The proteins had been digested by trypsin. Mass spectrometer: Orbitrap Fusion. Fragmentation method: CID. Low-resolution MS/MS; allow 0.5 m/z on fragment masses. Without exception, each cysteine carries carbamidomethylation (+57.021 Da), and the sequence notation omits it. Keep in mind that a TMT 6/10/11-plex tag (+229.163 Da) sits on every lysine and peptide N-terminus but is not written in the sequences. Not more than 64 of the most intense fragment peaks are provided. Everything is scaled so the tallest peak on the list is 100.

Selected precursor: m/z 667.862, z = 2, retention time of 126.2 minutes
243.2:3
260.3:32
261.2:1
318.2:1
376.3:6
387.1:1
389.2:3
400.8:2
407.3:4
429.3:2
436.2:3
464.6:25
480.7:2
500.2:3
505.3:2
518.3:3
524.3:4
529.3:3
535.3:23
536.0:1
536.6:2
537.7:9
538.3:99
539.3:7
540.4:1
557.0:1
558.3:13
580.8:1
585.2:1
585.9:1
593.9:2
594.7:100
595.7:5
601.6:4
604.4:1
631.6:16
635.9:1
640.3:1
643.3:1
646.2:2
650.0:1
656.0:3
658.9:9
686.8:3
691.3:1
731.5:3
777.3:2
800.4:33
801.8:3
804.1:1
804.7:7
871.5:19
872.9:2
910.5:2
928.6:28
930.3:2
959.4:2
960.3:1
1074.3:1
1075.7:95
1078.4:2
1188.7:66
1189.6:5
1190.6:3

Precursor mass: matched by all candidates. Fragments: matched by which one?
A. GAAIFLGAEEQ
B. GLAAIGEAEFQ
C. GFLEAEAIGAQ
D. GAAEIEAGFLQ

The answer is D. Ion matches (b and y): 4 for A, 1 for B, 2 for C and 12 for D.

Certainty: 0.99
Annotated peaks: 1075.7 is b9, 1188.7 is b10, 800.4 is b6, 260.3 is y2, 928.6 is b8, 464.6 is y4, 535.3 is y5, 871.5 is b7, 558.3 is b4, 658.9 is p-H2O++, 1189.6 is b10 isotope, 407.3 is y3, 389.2 is y3-H2O, 243.2 is y2-NH3, 518.3 is y5-NH3, 646.2 is y6-H2O, 910.5 is b8-H2O, 777.3 is y7